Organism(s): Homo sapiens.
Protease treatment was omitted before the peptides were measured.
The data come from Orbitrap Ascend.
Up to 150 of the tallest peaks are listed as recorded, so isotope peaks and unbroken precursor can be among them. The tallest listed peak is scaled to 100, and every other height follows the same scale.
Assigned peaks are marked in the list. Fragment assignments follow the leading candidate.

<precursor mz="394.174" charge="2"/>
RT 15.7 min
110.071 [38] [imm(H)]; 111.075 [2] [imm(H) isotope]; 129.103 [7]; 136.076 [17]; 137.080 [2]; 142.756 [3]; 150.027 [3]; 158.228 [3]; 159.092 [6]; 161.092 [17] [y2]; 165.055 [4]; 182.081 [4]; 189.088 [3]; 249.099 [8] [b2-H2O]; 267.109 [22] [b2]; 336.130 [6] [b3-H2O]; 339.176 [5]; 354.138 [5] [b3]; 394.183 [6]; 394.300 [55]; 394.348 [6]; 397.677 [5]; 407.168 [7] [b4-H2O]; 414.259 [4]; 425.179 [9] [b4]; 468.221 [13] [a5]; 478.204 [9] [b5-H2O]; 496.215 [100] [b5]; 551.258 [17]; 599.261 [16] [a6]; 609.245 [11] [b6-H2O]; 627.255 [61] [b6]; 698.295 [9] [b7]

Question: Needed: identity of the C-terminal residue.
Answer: A = alanine.

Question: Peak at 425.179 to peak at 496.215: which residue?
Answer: Gap 71.036: alanine (A), residue mass 71.037.

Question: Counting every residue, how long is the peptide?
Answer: Its length is 8 residues.

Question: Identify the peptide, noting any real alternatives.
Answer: HESAAMAA [99%]